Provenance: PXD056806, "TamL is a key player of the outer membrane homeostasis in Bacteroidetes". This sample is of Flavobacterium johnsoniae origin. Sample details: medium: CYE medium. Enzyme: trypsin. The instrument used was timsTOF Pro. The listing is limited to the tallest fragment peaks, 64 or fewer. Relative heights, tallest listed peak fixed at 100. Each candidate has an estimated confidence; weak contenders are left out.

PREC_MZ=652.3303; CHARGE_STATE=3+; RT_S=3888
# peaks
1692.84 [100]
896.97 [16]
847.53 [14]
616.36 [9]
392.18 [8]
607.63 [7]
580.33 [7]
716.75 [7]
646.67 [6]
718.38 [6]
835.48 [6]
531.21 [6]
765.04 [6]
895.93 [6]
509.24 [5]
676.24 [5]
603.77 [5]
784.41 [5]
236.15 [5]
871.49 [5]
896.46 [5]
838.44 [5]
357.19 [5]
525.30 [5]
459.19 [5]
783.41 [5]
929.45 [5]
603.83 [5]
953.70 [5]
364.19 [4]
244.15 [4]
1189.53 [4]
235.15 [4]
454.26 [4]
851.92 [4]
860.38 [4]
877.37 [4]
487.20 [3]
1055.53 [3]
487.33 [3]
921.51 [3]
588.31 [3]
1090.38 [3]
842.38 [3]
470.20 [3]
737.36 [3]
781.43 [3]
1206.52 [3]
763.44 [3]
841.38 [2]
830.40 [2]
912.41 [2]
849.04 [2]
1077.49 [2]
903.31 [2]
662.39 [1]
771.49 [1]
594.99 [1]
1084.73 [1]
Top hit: YVEEIDRESAFEILNK 99%
Mass error: +0.4 ppm
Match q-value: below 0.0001
Protein: Helicase HerA-like C-terminal domain-containing protein (SAMN05444388_11114, A0A1M5T770)
Species: Flavobacterium johnsoniae
Residues the ladder does not order: E4-D6, R7-E8, S9-A10, I13-K16
Fragment annotation:
y_4: 487.33
y_5: 616.36
y_6: 763.44
y_8: 921.51
y_10 2+: 603.83
y_14: 1692.84
y_15 2+: 896.46
b_3: 392.18
b_8-NH3 2+: 509.24
b_15-H2O 2+: 895.93
a_3: 364.19